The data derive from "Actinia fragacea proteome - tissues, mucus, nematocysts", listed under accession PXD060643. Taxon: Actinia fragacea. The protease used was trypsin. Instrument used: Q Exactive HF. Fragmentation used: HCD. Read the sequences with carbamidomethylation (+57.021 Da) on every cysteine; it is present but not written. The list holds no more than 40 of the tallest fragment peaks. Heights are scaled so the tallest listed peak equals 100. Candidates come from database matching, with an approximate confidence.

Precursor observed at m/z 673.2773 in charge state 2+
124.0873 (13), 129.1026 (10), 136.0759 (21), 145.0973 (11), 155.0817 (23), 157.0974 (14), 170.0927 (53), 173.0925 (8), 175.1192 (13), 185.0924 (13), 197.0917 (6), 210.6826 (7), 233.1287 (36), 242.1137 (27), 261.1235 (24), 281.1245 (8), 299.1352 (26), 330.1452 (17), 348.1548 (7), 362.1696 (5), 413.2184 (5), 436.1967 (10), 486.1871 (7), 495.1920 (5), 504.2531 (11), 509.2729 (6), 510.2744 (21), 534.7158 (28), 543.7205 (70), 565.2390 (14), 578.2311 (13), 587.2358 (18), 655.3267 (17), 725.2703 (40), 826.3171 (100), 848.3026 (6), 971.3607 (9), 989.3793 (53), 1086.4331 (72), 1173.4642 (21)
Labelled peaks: 175.1192 [y1]; 436.1967 [y3]; 565.2390 [y4]; 725.2703 [y5]; 826.3171 [y6]; 989.3793 [y7]; 495.1920 [y7^2]; 1086.4331 [y8]; 543.7205 [y8^2]; 1173.4642 [y9]; 587.2358 [y9^2]; 173.0925 [b2]; 971.3607 [y7-H2O]; 486.1871 [y7-H2O^2]; 534.7158 [y8-H2O^2]; 578.2311 [y9-H2O^2]; 155.0817 [b2-H2O]; 242.1137 [b3-H2O]; 145.0973 [a2]; 157.0974 [int. SP-CO]; 185.0924 [int. SP]; 233.1287 [int. PY-CO]; 261.1235 [int. PY]; 330.1452 [int. SPY-H2O]; 348.1548 [int. SPY]; 362.1696 [int. PYT]; 136.0759 [Y immonium]
First choice: ATSPYTCECTR
Est. probability: 0.99
Calculated mass: 1344.5438 Da | Mass error: -2.8 ppm | Intensity explained: 78% | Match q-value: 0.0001 | Source protein: Collagen alpha-1(XXV) chain-like (LOC116295827, A0A6P8HW93) | Protein positions: 309-319 | Termini: one end was not made by the enzyme | Residues whose order the peaks leave open: A1-T2, C9-T10